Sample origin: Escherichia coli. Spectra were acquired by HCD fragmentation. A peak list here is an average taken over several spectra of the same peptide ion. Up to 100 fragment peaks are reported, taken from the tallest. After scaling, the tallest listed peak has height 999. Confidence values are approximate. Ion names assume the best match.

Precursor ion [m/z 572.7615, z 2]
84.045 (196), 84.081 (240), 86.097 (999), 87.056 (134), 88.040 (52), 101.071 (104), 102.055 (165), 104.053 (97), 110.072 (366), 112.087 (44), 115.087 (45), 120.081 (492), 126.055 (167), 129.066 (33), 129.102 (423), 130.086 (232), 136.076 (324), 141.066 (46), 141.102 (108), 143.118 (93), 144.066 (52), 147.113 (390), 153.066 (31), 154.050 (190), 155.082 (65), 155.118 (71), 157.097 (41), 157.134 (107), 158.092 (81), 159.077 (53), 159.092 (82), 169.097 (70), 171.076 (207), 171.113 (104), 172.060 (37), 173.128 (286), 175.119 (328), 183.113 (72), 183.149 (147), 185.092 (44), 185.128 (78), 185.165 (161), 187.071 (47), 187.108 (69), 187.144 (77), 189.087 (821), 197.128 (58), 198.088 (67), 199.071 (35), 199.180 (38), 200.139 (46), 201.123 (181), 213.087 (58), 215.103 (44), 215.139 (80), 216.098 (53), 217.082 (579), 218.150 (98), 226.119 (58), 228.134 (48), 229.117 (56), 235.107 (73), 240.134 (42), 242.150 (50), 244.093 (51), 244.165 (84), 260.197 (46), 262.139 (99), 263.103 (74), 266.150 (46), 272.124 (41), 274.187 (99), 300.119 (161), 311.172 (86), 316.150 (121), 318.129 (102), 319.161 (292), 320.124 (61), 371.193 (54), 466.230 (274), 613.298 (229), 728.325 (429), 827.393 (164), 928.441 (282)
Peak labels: 147.11 -> y1 +K, 262.14 -> y2 +D, 319.16 -> y3 +G, 466.23 -> y4 +F, 613.30 -> y5 +F, 728.33 -> y6 +D, 827.39 -> y7 +V, 928.44 -> y8 +T, 217.08 -> b2 +SE, 318.13 -> b3 +T, 129.10 -> y1-H2O, 130.09 -> y1-NH3, 199.07 -> b2-H2O, 300.12 -> b3-H2O, 189.09 -> a2, 316.15 -> int TVD, 320.12 -> int FGD, 84.05 -> imm E-H2O, 84.08 -> imm K-NH3, 88.04 -> imm D, 102.06 -> imm E, 120.08 -> imm F
Sequence: SETVDFFGDK, probability 99%
Modifications: none | Calculated monoisotopic mass: 1143.5084 Da | Explained intensity: 47% | Bonds covered: 8 of 9 | From protein: Biotin sulfoxide reductase (bisC, P20099) | Taxon: Escherichia coli